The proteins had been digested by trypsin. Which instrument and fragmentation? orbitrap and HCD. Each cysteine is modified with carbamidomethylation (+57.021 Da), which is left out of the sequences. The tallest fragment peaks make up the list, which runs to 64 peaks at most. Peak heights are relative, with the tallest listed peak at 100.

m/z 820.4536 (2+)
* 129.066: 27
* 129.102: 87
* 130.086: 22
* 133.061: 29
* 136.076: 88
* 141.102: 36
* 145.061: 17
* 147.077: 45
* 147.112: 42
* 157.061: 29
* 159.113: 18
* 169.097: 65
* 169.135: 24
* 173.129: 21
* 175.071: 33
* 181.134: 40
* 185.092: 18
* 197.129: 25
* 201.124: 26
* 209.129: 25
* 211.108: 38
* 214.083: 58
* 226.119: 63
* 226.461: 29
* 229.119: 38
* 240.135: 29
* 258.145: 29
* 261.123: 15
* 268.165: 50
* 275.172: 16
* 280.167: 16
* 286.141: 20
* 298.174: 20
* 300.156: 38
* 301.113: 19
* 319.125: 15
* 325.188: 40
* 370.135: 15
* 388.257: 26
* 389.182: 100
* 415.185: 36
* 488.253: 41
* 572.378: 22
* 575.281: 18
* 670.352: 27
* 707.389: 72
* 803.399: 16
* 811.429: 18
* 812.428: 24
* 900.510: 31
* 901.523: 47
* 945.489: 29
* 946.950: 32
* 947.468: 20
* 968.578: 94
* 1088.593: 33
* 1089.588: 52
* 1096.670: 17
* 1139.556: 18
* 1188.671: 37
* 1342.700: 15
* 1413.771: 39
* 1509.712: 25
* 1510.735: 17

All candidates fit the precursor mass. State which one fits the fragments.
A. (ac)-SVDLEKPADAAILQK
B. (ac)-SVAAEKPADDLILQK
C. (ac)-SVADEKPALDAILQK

Result: C, (ac)-SVADEKPALDAILQK.

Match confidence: strong
Annotation: y(1)-H2O = 129.102 | y(1)-NH3 = 130.086 | y(1) = 147.112 | a(2) = 201.124 | b(2)-H2O = 211.108 | b(2) = 229.119 | y(2)-NH3 = 258.145 | y(2) = 275.172 | int(VAD) = 286.141 | b(3) = 300.156 | y(3) = 388.257 | b(4) = 415.185 | y(5) = 572.378 | y(9) = 968.578 | y(10) = 1096.670 | b(11) = 1139.556